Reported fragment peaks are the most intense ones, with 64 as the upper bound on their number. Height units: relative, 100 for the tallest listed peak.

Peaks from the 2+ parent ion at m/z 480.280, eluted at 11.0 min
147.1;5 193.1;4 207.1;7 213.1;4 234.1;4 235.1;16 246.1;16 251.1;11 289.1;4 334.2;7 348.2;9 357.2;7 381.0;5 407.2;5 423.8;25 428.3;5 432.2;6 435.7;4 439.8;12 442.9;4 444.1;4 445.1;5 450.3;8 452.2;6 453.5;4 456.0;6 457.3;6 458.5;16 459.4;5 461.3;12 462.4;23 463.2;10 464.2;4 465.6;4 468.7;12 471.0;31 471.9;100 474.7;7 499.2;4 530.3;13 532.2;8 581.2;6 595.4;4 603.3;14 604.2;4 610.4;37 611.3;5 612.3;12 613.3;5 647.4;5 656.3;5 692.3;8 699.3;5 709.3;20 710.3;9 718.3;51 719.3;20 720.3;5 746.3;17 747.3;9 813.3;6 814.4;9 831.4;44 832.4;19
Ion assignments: 147.1 y1 | 348.2 y3 | 357.2 b3 | 428.3 b4 | 461.3 y4 | 471.0 parent-H2O 2+ | 499.2 b5 | 532.2 y5 | 595.4 b6-NH3 | 603.3 y6 | 604.2 y6 isotope | 612.3 b6 | 613.3 b6 isotope | 699.3 b7 | 718.3 y7 | 719.3 y7 isotope | 814.4 y8-NH3 | 831.4 y8 | 832.4 y8 isotope
Best match: KIDAAISNK
Est. probability: 0.99
PTMs: none
Formula: C41H74N12O14
Calculated mass: 958.5447 Da
Matched intensity: 35%
Bonds covered: 8 of 8
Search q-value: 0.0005
Source protein: Stromelysin-1 (Mmp3, P28862)
Residues whose order the peaks leave open: none

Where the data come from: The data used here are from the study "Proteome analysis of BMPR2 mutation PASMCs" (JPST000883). Sample: Mus musculus. Sample details: material: pulmonary artery smooth muscle cells; genotype: BMPR2 mutant, PERK conditional knockout; treatment: hypoxia. The peptides result from digestion with trypsin. Measured on Orbitrap Fusion ETD. The fragment scans are low resolution (about ±0.5 m/z).